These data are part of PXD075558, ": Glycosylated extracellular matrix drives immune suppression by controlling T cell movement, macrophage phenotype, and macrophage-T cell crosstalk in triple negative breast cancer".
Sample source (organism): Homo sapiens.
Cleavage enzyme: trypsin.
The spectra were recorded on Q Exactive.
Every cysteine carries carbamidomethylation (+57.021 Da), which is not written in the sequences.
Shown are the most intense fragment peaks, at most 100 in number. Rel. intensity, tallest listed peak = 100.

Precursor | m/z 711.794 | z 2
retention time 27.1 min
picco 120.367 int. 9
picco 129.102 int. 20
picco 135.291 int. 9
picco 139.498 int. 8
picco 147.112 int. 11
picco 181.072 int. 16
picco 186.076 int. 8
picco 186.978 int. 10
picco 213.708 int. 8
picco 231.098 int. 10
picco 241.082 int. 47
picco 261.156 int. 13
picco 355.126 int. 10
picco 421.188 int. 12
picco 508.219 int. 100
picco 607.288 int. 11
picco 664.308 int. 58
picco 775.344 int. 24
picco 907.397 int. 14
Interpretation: EEEQDQGVSCNK (0.99)
Monoisotopic mass: 1421.5729 Da; Share of listed intensity explained: 80%; Bond coverage: 7 of 11; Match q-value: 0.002; Protein match: AT-rich interactive domain-containing protein 1A (ARID1A, O14497); Species: Homo sapiens; Precursor neutral mass: 1421.573 Da; Residues whose order the peaks leave open: E1-Q4, D5-Q6
Identified fragments: 508.22 is y4, 664.31 is y6, 241.08 is b2-H2O, 775.34 is y7-NH3, 129.10 is y1-H2O, 907.40 is y8, 261.16 is y2, 421.19 is y3, 147.11 is y1, 607.29 is y5, 231.10 is a2